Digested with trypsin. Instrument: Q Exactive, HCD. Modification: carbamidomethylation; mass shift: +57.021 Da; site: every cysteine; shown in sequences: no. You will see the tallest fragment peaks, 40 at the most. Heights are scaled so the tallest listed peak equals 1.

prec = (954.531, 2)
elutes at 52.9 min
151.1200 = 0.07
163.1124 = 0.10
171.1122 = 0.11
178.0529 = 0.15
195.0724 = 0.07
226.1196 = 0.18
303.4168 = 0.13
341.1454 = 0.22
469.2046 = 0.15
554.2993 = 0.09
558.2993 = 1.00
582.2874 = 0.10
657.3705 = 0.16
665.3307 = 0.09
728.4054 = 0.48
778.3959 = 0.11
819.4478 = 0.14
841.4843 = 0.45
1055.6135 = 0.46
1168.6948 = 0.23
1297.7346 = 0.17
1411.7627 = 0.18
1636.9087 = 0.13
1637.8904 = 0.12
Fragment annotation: [(558.30, "y5"), (657.37, "y6 +V"), (728.41, "y7 +A"), (841.48, "y8 +I"), (1055.61, "y10 +TI"), (1168.69, "y11 +L"), (1411.76, "y13 +DQ"), (1636.91, "y15 +PQ"), (171.11, "b2 +GL"), (226.12, "int PQ"), (341.15, "int PQD"), (469.20, "int PQDQ"), (582.29, "int PQDQL")]
ID: GLTPQDQLTIIAVPQASR, probability 99%
Elemental formula: C83H142N24O27
Calculated monoisotopic mass: 1907.0476 Da
Share of listed intensity explained: 76%
Precursor neutral mass: 1907.047 Da
Termini: one end was not made by the enzyme